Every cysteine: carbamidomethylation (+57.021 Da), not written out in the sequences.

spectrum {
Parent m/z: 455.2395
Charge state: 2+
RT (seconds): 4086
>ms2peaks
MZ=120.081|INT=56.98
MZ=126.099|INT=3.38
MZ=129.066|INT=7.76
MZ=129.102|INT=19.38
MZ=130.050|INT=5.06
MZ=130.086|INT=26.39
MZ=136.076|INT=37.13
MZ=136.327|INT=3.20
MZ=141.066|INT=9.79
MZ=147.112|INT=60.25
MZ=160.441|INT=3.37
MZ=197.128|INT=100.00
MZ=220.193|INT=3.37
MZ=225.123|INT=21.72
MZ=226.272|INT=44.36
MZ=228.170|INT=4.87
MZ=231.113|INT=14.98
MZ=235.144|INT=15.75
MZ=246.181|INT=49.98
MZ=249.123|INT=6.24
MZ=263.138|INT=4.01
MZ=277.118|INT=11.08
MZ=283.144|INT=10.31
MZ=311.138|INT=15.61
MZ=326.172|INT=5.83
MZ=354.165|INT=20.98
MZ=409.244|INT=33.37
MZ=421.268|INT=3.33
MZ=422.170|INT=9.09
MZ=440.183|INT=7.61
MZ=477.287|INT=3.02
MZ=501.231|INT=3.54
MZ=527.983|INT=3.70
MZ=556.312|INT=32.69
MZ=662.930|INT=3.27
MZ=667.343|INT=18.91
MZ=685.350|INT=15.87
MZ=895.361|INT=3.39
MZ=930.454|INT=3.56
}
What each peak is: immonium F at 120.08; y1-H2O+ at 129.10; y1-NH3+ at 130.09; immonium Y at 136.08; y1+ at 147.11; a2+ at 197.13; b2+ at 225.12; y2-H2O+ at 228.17; internal YV-CO at 235.14; y2+ at 246.18; internal EF-CO at 249.12; internal YV at 263.14; internal EF at 277.12; internal FY-CO at 283.14; internal FY at 311.14; a3+ at 326.17; b3+ at 354.17; y3+ at 409.24; internal EFY-H2O at 422.17; internal EFY at 440.18; b4+ at 501.23; y4+ at 556.31; y5-H2O+ at 667.34; y5+ at 685.35
Putative IDs:
  [-18.0106]-ELEFYVK	moderate, 75%

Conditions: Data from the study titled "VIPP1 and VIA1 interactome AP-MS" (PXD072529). The study covers Synechocystis sp. PCC 6803 and Chlamydomonas reinhardtii. Sample conditions: extract: co-immunoprecipitation eluate, in-gel trypsin digest. Digestion was done with trypsin. Ion dissociation was performed by HCD.